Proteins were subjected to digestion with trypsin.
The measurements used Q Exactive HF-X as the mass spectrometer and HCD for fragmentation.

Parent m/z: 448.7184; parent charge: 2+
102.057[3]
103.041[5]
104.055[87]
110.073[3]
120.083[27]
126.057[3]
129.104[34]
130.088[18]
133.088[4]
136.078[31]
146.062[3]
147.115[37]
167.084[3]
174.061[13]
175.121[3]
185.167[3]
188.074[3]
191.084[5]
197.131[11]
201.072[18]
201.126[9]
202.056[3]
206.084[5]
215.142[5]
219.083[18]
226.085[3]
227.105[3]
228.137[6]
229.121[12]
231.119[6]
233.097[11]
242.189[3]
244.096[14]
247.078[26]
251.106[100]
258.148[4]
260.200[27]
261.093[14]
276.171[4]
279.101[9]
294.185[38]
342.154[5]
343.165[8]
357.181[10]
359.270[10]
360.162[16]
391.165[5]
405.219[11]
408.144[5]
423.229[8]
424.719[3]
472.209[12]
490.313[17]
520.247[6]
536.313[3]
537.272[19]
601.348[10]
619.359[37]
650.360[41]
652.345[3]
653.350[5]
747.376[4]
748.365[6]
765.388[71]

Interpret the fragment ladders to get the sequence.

Neutral mass 895.422 Da (precursor m/z 448.7184, 2+).

y ladder from the C-terminus, baseline water + proton = 19.018:
y1 147.115: +128.097 = K
y2 294.185: +147.070 = F
y3 423.229: +129.044 = E
y4 537.272: +114.043 = N
y5 650.360: +113.088 = L/I
y6 765.388: +115.028 = D
Whole peptide (MH+) minus the last y ion: 131.04 = M

Reading the b ions from the N-terminus, with a proton (1.007) as the start:
b2 247.078: +246.071 = a mass that would fit D + M
b3 360.162: +113.084 = L/I

The matched sequence, MDLNEFK, has a theoretical mass of 895.411 Da. The mass differences alone cannot distinguish L from I.

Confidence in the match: secure, 99%
Assigned peaks: [(102.057, "Imm-E"), (104.055, "Imm-M"), (120.083, "Imm-F"), (129.104, "y1-H2O+"), (130.088, "y1-NH3+"), (147.115, "y1+"), (201.126, "internal DL-CO"), (219.083, "a2+"), (226.085, "internal NE-H2O"), (228.137, "internal LN"), (229.121, "internal DL"), (244.096, "internal NE"), (247.078, "b2+"), (294.185, "y2+"), (342.154, "b3-H2O+"), (343.165, "internal DLN"), (357.181, "internal LNE"), (360.162, "b3+"), (391.165, "internal NEF"), (405.219, "y3-H2O+"), (423.229, "y3+"), (472.209, "internal DLNE"), (520.247, "y4-NH3+"), (537.272, "y4+"), (650.360, "y5+"), (747.376, "y6-H2O+"), (748.365, "y6-NH3+"), (765.388, "y6+")]
Likely co-fragmented peptide: DYEMVLK, 2+, precursor 449.23. Ions: y2+ 260.200, b2+ 279.101, y3+ 359.270, b3+ 408.144, y4+ 490.313, y5+ 619.359